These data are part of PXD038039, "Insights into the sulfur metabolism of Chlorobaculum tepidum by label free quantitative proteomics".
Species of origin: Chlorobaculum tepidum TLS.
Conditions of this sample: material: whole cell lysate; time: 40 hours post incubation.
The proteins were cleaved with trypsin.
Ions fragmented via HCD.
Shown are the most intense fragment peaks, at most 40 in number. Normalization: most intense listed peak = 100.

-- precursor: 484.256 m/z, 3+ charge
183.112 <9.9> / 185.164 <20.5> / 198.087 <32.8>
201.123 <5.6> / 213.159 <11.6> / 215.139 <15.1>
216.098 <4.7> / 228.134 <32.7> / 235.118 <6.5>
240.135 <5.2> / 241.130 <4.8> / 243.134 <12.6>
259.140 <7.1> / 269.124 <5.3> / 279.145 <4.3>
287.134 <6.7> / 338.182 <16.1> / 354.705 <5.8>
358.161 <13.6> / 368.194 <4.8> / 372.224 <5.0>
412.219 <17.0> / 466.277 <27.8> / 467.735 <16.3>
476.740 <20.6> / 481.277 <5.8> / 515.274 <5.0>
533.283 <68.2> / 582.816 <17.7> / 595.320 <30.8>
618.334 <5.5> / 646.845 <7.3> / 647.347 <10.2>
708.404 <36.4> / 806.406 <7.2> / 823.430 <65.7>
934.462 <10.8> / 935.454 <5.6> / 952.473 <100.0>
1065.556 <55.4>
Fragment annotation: 338.182 [y2] | 466.277 [y3] | 595.320 [y4] | 708.404 [y5] | 354.705 [y5++] | 823.430 [y6] | 412.219 [y6++] | 952.473 [y7] | 476.740 [y7++] | 1065.556 [y8] | 533.283 [y8++] | 582.816 [y9++] | 618.334 [y10++] | 646.845 [y11++] | 216.098 [b3] | 287.134 [b4] | 806.406 [y6-NH3] | 934.462 [y7-H2O] | 935.454 [y7-NH3] | 467.735 [y7-H2O++] | 198.087 [b3-H2O] | 269.124 [b4-H2O] | 368.194 [b5-H2O] | 481.277 [b6-H2O] | 259.140 [a4] | 185.164 [internal VL-CO] | 213.159 [internal VL] | 215.139 [internal LE-CO] | 228.134 [internal GAV] | 243.134 [internal LE] | 358.161 [internal LED] | 647.347 [y11++ isotope]
Rank 1: GTGAVLEDLEKYR [high]
Mods: none
Theoretical neutral mass: 1449.7464 Da
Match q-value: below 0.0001
Source protein: Cell shape-determining protein MreB (mreB-1, Q8KEY5)
Protein positions: 321-333
Species: Chlorobaculum tepidum
Residues the ladder does not order: G1-T2, Y12-R13